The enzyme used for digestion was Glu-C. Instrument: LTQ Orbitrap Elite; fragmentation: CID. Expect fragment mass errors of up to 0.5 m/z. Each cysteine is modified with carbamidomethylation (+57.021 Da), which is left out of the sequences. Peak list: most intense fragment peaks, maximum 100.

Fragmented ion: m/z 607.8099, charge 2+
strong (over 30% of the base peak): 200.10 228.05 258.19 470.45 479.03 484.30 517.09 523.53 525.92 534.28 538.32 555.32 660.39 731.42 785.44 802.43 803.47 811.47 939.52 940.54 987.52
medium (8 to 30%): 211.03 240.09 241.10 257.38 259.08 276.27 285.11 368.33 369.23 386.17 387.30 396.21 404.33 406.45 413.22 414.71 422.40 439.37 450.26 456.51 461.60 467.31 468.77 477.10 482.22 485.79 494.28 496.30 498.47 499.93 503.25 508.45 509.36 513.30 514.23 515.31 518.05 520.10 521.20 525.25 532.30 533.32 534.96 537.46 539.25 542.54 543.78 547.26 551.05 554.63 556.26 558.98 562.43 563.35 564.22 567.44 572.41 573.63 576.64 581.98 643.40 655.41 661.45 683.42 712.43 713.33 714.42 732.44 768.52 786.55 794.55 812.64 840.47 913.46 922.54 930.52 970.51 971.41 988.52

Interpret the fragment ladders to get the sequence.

The 2+ precursor at m/z 607.8099 corresponds to a neutral mass of 1213.605 Da.

y ions in order from the C-terminus, measured from water plus a proton (19.018):
y2 276.27: +257.25 = a mass that would fit A + W, or C(+57.02) + P, or E + K/Q, or R + T
y3 404.33: +128.06 = K/Q
y4 532.30: +127.97 = K/Q
y5 660.39: +128.09 = K/Q
y6 731.42: +71.03 = A
y7 802.43: +71.01 = A
y8 930.52: +128.09 = K/Q
y9 987.52: +57.00 = G
Going from the last y ion to the whole peptide (MH+): 227.09 = a mass that would fit A + R, or K/Q + V, or L/I + N

Reading from the N-terminal end, the b series starts at a proton (1.007):
b2 228.05: +227.04 = a mass that would fit A + R, or K/Q + V, or L/I + N
b3 285.11: +57.06 = G
b4 413.22: +128.11 = K/Q
b5 484.30: +71.08 = A
b6 555.32: +71.02 = A
b7 683.42: +128.10 = K/Q
b8 811.47: +128.05 = K/Q
b9 939.52: +128.05 = K/Q
From: last b ion; to: whole peptide (MH+ - H2O); difference: 257.08 = a mass that would fit A + W, or C(+57.02) + P, or E + K/Q, or R + T

The steps fix <gap 227.04>G(K/Q)AA(K/Q)(K/Q)(K/Q)<gap 257.25>, where a mass stands for residues that they leave open.

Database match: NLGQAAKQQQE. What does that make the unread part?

- NL: calculated 227.127, observed 227.04
- QE: calculated 257.101, observed 257.25
Total: 1213.605 Da calculated, 1213.605 Da from the precursor.

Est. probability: 99%
Interpreted peaks: a2 (200.10), b2 (228.05), y2 (276.27), b3 (285.11), y3-H2O (386.17), b4-NH3 (396.21), y3 (404.33), b4 (413.22), b9++ (470.45), b5 (484.30), y4-H2O (514.23), y4 (532.30), b10++ (534.28), b6-NH3 (538.32), b6-NH3 isotope (539.25), b6 (555.32), y5 (660.39), y5 isotope (661.45), b7 (683.42), y6 (731.42), y6 isotope (732.44), y7 (802.43), y7 isotope (803.47), b8 (811.47), b8 isotope (812.64), y8-NH3 (913.46), b9-NH3 (922.54), y8 (930.52), b9 (939.52), b9 isotope (940.54), y9-NH3 (970.51), y9-NH3 isotope (971.41), y9 (987.52), y9 isotope (988.52)